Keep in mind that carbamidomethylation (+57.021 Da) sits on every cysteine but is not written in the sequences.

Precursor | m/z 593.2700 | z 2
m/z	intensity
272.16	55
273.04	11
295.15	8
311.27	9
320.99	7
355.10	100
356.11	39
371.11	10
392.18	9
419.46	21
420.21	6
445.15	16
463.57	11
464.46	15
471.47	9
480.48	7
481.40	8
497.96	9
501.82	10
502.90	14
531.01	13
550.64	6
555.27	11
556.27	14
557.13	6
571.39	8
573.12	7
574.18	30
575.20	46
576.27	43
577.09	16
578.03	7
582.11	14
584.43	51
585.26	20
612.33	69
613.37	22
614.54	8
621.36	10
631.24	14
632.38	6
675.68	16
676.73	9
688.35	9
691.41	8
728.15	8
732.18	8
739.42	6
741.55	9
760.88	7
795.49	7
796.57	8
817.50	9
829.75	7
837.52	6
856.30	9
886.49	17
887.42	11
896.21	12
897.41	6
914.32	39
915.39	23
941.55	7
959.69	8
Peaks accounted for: [(272.16, "y2"), (555.27, "y4"), (612.33, "y5"), (856.30, "y7"), (445.15, "b4"), (574.18, "b5"), (631.24, "b6"), (728.15, "b7"), (914.32, "b8"), (556.27, "b5-H2O"), (584.43, "parent-H2O++"), (613.37, "y5 isotope"), (632.38, "b6 isotope"), (915.39, "b8 isotope")]
Sequence: (pyro)-QAFDEGPWPR
Chance of being right: 99%
Elemental formula: C55H72N14O16
Calculated monoisotopic mass: 1184.5251 Da
Backbone bonds with an ion: 6 of 9
Observed mass: 1184.525 Da
Stretches of unproven order: Q1-F3, P9-R10

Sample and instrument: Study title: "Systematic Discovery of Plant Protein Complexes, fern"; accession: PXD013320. The sample was obtained from Ceratopteris richardii. Experimental condition: run type: fraction series; material: frond extract; extract: native extract, size exclusion chromatography. The digesting enzyme was trypsin. Analysis was carried out on Orbitrap Fusion. MS2 resolution: low (0.5 m/z tolerance).